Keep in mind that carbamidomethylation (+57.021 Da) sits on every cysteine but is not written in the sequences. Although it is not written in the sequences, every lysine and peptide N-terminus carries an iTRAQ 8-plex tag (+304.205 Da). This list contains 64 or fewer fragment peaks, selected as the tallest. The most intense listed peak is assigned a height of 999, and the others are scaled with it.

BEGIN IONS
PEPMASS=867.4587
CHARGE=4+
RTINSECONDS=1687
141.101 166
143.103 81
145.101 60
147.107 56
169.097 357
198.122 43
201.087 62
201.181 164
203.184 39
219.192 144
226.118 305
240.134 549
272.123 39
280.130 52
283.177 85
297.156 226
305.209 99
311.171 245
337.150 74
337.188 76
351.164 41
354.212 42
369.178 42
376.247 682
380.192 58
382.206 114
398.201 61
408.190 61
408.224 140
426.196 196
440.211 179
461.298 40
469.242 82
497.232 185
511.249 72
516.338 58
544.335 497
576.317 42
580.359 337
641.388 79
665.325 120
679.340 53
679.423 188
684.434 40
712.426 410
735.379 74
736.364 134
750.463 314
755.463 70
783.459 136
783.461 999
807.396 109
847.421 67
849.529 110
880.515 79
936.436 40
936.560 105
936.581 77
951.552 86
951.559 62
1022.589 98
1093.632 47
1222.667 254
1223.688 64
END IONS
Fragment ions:
b(6): 783.461
b(1): 376.247
internal APA: 240.134
b(3): 544.335
b(5): 712.426
internal PA: 169.097
y(2): 580.359
y(4): 750.463
internal PQ: 226.118
b(11): 1222.667
internal APAA: 311.171
internal PQA: 297.156
internal AEPQ: 426.196
y(3): 679.423
internal PQAEA: 497.232
internal PAAAE: 440.211
internal PA-CO: 141.101
internal PAPAA: 408.224
internal PAAAA: 382.206
y(5): 849.529
y(6): 936.560
whole tag: 305.209
b(9): 1022.589
b(7): 880.515
b(4): 641.388
internal PAPA: 337.188
a(6): 755.463
internal AE: 201.087
b(8): 951.559
a(3): 516.338
b(10): 1093.632
internal PQ-CO: 198.122
a(5): 684.434
internal AAE: 272.123
Best candidate: APAPAAPAAAEPQAEAPAAAASSEQSVAVKE [99%]
PTMs: only the fixed ones | Theoretical neutral mass: 3465.8201 Da | Bonds covered: 15 of 30 | From protein: Brain acid soluble protein 1 (Basp1, Q91XV3) | Protein's organism: Mus musculus | Residues the ladder does not order: P2-A3, P12-Q25, K30-E31

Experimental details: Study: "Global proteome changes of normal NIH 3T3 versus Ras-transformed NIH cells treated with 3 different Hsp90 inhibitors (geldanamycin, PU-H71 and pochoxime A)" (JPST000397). The specimen is from Mus musculus. Digested with trypsin. For these measurements the instrument was TripleTOF 5600.